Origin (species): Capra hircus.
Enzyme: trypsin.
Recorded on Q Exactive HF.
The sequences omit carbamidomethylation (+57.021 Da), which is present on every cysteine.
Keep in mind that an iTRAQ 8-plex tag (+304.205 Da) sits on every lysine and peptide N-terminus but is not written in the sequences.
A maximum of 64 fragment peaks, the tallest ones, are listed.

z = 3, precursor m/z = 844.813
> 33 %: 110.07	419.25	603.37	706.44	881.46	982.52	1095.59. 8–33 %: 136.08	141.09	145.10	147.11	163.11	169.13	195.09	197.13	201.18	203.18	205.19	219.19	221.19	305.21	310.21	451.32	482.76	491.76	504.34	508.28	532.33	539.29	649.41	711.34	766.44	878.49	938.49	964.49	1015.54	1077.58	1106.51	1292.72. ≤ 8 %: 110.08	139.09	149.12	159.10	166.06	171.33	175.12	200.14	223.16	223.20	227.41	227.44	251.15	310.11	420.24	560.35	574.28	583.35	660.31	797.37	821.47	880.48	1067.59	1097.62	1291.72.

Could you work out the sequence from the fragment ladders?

The neutral mass calculated from the precursor m/z 844.813 and charge 3+ is 2531.417 Da.

y ions read from the C-terminal end; the starting point is water plus a proton (19.018):
y1 451.32: +432.30 = K(+304.21)
y3 649.41: +198.09 = possibly P + T
y4 706.44: +57.03 = G
y5 821.47: +115.03 = tentatively D
y6 878.49: +57.02 = G
y7 1015.54: +137.05 = H
Beyond the last y ion, up to the whole peptide (MH+): 1516.88 = an open gap

b-ion ladder, read starting at the N-terminus, from a single proton (1.007):
b1 419.25: +418.24 = N with the terminal +304.21
b2 532.33: +113.08 = L/I
b3 603.37: +71.04 = A
b4 766.44: +163.07 = Y
b5 881.46: +115.02 = D
b6 982.52: +101.06 = T
b7 1095.59: +113.07 = L/I
b9 1291.72: +196.13 = possibly P + V

Between the cleavages of b 1291.72 and y 1015.54, by the precursor mass: 226.17 = tentatively L/I + L/I

Putting the steps together: NLAYDTL<196.13><226.17>HG<115.03>G<198.09>K. This is not a full sequence. Each L may be isoleucine.

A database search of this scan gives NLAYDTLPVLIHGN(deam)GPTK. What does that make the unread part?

Gap 196.13 -> PV (196.121)
Gap 226.17 -> LI (226.168)
Gap 115.03 -> N(deam) (115.027)
Gap 198.09 -> PT (198.100)
Its calculated mass is 2531.421 Da, and the precursor gives 2531.417.

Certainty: high, 99%
Marked peaks:
mz,ion
110.07,imm. H
603.37,b3+
419.25,b1+
706.44,y4+
1095.59,b7+
982.52,b6+
881.46,b5+
532.33,b2+
878.49,y6+
197.13,PV internal
508.28,y7++
169.13,PV-CO internal
964.49,b6-H2O+
310.21,LPV internal
136.08,imm. Y
1015.54,y7+
451.32,y1+
766.44,b4+
195.09,HG internal
504.34,a2+
1077.58,b7-H2O+
649.41,y3+
310.11,HGN(deam) internal
251.15,IH internal
821.47,y5+
1291.72,b9+
223.16,IH-CO internal
560.35,PVLIH internal